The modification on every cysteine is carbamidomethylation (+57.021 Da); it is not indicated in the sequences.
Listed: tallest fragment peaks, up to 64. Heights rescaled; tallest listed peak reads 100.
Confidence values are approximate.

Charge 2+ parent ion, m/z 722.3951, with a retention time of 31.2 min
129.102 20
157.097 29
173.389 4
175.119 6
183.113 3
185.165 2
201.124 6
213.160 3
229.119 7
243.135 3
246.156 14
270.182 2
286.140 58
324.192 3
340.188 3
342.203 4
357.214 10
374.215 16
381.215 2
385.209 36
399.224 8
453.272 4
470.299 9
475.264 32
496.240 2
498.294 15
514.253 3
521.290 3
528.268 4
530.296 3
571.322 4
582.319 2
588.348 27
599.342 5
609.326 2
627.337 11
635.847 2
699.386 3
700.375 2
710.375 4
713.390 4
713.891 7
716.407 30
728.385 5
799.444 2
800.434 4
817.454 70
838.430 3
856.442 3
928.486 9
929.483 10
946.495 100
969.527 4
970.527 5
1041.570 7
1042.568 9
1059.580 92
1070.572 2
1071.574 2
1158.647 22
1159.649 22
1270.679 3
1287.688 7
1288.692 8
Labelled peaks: 175.119 is y1, 246.156 is y2, 374.215 is y3, 475.264 is y4, 588.348 is y5, 716.407 is y6, 817.454 is y7, 946.495 is y8, 1059.580 is y9, 530.296 is y9++, 1158.647 is y10, 1287.688 is y11, 157.097 is b2, 286.140 is b3, 385.209 is b4, 498.294 is b5, 627.337 is b6, 728.385 is b7, 856.442 is b8, 969.527 is b9, 1070.572 is b10, 571.322 is y5-NH3, 699.386 is y6-NH3, 799.444 is y7-H2O, 800.434 is y7-NH3, 928.486 is y8-H2O, 1041.570 is y9-H2O, 521.290 is y9-H2O++, 609.326 is b6-H2O, 710.375 is b7-H2O, 838.430 is b8-H2O, 129.102 is a2, 357.214 is a4, 470.299 is a5, 599.342 is a6, 713.390 is p-H2O++, 185.165 is VL-CO internal, 201.124 is VE-CO internal, 213.160 is VL internal, 229.119 is VE internal, 243.135 is LE internal, 324.192 is EVL-H2O internal, 342.203 is EVL internal, 929.483 is y8-H2O iso1, 970.527 is b9 iso1, 1042.568 is y9-H2O iso1, 1071.574 is b10 iso1, 1159.649 is y10 iso1, 1288.692 is y11 iso1
Hits:
1) GVEVLETQLTQAR - 99%
Formula: C61H106N18O22 | Error: +1.9 ppm | Bond coverage: 11 of 12 | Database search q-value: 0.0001 | From protein: Cell wall synthesis protein Wag31 (divIVA, A0A0D8FTM7) | Position in protein: 38-50 | Organism: Ferrimicrobium acidiphilum | Residues the ladder does not order: G1-V2

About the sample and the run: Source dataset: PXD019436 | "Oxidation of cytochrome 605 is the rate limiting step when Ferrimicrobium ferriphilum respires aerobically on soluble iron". The biological source of the sample is Ferrimicrobium acidiphilum DSM 19497. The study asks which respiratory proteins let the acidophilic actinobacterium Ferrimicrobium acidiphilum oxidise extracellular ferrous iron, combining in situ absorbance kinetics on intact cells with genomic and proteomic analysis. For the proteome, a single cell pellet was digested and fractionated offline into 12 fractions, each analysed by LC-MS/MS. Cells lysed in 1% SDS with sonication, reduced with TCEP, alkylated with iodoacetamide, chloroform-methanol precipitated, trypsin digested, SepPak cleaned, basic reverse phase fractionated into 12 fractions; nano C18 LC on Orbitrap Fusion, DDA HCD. Conditions of this sample: run type: fraction series; strain: DSM 19497; material: cells; fraction: basic reverse phase fraction 08. Cleavage enzyme: trypsin. Precursors were fragmented using HCD; instrument: Orbitrap Fusion.